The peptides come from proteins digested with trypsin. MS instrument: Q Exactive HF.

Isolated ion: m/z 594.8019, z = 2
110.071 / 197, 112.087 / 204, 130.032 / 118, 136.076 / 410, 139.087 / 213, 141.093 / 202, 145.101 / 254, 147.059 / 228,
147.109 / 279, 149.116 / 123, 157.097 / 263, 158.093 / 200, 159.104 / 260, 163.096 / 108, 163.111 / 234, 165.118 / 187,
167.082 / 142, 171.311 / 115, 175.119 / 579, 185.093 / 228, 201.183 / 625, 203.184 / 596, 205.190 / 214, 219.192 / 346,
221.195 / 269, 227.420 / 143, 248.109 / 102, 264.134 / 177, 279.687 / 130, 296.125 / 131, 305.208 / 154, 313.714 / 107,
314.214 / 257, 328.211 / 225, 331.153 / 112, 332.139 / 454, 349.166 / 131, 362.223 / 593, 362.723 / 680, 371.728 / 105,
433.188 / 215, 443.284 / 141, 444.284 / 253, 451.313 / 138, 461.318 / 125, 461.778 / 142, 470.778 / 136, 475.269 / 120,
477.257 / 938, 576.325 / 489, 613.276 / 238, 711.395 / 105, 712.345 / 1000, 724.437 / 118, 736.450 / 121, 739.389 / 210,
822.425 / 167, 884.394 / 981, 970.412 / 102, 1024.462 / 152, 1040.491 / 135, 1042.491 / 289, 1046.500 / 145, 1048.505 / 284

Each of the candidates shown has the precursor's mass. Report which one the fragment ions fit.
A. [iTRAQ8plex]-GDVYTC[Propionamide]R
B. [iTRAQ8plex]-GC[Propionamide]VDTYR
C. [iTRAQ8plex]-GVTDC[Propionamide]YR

Option A. Series b and y, matched ions: 7 for A, 1 for B and 1 for C.

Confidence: 90%
Ions assigned:
712.345 y5
477.257 b2
175.119 y1
576.325 b3
332.139 y2-NH3
136.076 imm. Y
613.276 y4
433.188 y3-NH3
739.389 b4
112.087 imm. R-NH3
158.093 y1-NH3
822.425 b5-H2O
349.166 y2
331.153 y2-H2O
711.395 a4